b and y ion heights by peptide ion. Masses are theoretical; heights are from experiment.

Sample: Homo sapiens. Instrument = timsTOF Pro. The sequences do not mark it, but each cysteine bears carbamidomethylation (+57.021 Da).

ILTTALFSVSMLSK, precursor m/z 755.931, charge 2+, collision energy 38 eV
  328.223 : 48 <b3+>
  565.301 : 85 <y5+>
  751.402 : 52 <y7+>
  898.470 : 100 <y8+>
  1011.554 : 56 <y9+>
  1082.591 : 94 <y10+>
  1183.639 : 77 <y11+>
  1284.687 : 73 <y12+>

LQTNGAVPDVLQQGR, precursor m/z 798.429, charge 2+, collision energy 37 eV
  457.241 : 19 <b4+>
  488.258 : 18 <y4+>
  514.262 : 31 <b5+>
  585.299 : 35 <b6+>
  601.342 : 27 <y5+>
  684.367 : 62 <b7+>
  700.410 : 46 <y6+>
  781.420 : 13 <b8+>
  815.437 : 36 <y7+>
  896.447 : 29 <b9+>
  912.490 : 100 <y8+>
  1011.558 : 41 <y9+>
  1082.595 : 26 <y10+>
  1139.617 : 28 <y11+>
  1253.660 : 33 <y12+>
  1354.707 : 30 <y13+>

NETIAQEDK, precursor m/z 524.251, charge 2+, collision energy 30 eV
  244.093 : 39 <b2+>
  345.140 : 23 <b3+>
  391.182 : 39 <y3+>
  458.225 : 25 <b4+>
  519.241 : 21 <y4+>
  529.262 : 20 <b5+>
  590.278 : 100 <y5+>
  703.362 : 23 <y6+>
  804.410 : 18 <y7+>
  933.452 : 27 <y8+>